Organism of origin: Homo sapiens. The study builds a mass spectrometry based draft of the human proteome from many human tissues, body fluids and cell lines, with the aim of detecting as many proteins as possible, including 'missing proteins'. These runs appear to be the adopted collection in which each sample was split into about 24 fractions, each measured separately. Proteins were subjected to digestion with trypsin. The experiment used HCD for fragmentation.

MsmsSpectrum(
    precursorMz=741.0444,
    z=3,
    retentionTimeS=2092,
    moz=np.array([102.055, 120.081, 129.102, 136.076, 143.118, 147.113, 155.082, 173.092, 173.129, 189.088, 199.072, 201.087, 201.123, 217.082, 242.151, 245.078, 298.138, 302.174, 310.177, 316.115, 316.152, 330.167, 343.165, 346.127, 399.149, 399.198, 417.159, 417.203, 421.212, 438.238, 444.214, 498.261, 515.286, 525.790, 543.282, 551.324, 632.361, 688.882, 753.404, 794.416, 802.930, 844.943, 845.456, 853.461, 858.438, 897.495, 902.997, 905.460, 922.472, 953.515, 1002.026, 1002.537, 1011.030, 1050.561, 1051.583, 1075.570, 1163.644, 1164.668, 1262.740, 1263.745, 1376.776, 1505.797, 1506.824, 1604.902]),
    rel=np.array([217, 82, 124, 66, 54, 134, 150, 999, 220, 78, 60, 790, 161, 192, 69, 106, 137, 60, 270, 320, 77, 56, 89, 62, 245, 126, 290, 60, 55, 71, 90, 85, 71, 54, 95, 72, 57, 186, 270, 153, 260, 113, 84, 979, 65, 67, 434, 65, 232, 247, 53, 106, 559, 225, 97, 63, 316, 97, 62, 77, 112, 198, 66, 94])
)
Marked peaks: 147.11 [y(1) +K], 310.18 [y(2) +Y], 438.24 [y(3) +Q], 551.32 [y(4) +L], 794.42 [y(6) +NE], 922.47 [y(7) +Q], 1050.56 [y(8) +K], 525.79 [y(8)++], 1163.64 [y(9) +L], 1376.78 [y(11) +NV], 688.88 [y(11)++], 1505.80 [y(12) +E], 753.40 [y(12)++], 802.93 [y(13)++ +V], 853.46 [y(14)++ +T], 903.00 [y(15)++ +V], 953.52 [y(16)++ +T], 1011.03 [y(17)++ +D], 1075.57 [y(18)++ +E], 201.09 [b(2) +AE], 316.12 [b(3) +D], 417.16 [b(4) +T], 129.10 [y(1)-H2O], 421.21 [y(3)-NH3], 844.94 [y(14)-NH3++], 1002.03 [y(17)-H2O++], 1002.54 [y(17)-NH3++], 399.15 [b(4)-H2O], 173.09 [a(2)], 173.13 [int(TV-CO)], 189.09 [int(DT-CO)], 199.07 [int(DT-H2O)], 201.12 [int(TV)], 217.08 [int(DT)], 242.15 [int(LQ)], 245.08 [int(ED)], 298.14 [int(DTV-H2O)], 302.17 [int(TVT)], 316.15 [int(DTV)], 330.17 [int(TVE)], 343.17 [int(VEN)], 346.13 [int(EDT)], 417.20 [int(DTVT)], 444.21 [int(TVEN)], 102.06 [imm(E)], 136.08 [imm(Y)]
Ranked matches:
- AEDTVTVENVLKQNELQYK - 0.90
Mods: none; Elemental formula: C96H157N25O35; Calculated mass: 2220.1274 Da; Mass error: -7.2 ppm; Matched intensity: 87%; Cleavages seen: 16 of 18; Organism: Homo sapiens; Measured neutral mass: 2220.111 Da; Order not fixed by the main ion series: N9-V10, N14-E15